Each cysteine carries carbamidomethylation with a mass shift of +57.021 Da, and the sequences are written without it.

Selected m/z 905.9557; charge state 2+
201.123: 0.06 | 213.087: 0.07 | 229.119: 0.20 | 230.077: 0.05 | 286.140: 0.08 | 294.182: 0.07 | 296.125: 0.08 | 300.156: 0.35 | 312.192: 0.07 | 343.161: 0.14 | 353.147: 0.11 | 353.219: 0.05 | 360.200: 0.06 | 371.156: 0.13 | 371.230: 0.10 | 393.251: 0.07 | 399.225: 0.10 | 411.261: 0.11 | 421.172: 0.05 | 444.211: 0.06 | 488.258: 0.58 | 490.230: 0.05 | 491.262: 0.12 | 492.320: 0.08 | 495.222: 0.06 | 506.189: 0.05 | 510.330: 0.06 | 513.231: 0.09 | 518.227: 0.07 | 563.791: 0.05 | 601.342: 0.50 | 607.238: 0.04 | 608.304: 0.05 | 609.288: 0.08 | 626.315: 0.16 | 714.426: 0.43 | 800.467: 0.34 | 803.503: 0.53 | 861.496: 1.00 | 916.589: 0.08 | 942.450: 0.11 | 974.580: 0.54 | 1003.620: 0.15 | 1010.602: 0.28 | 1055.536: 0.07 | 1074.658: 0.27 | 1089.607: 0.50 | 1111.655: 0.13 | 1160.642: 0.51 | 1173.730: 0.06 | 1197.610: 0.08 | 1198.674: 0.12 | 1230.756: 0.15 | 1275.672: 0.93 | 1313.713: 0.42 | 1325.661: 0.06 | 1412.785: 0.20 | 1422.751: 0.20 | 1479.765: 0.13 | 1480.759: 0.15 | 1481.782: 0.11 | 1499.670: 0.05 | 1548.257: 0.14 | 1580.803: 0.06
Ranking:
1. ETTGFDADIFIIGANAR	0.99
Molecular formula: C80H123N21O27 | Monoisotopic mass: 1809.8897 Da | Intensity explained: 53% | Bonds covered: 12 of 16 | Measured neutral mass: 1809.897 Da | Order not shown by the fragments: E1-T2, G13-A14, N15-R17
Marked peaks:
213.087  b2-H2O
300.156  int. ADI
360.200  y3
371.156  b4-H2O
421.172  int. TGFD
488.258  y5
518.227  b5-H2O
601.342  y6
714.426  y7
861.496  y8
974.580  y9
1089.607  y10
1160.642  y11
1275.672  y12
1422.751  y13
1479.765  y14
1480.759  y14 isotope
1580.803  y15
Another precursor seems to contribute: IDVDKQQDLAAQYGVASIPTIVVFK (3+), giving b2 229.119, y2 294.182, y3 393.251, y4 492.320, y7 803.503, y8 916.589, b8 942.450, y9 1003.620, b9 1055.536, y10 1074.658, y11 1173.730, b11 1197.610

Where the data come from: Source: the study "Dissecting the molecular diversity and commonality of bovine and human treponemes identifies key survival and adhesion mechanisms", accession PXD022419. Conditions of this sample: organism: Treponema phagedenis; material: cell pellet. Digestion protease: trypsin. MS/MS acquired on Q Exactive.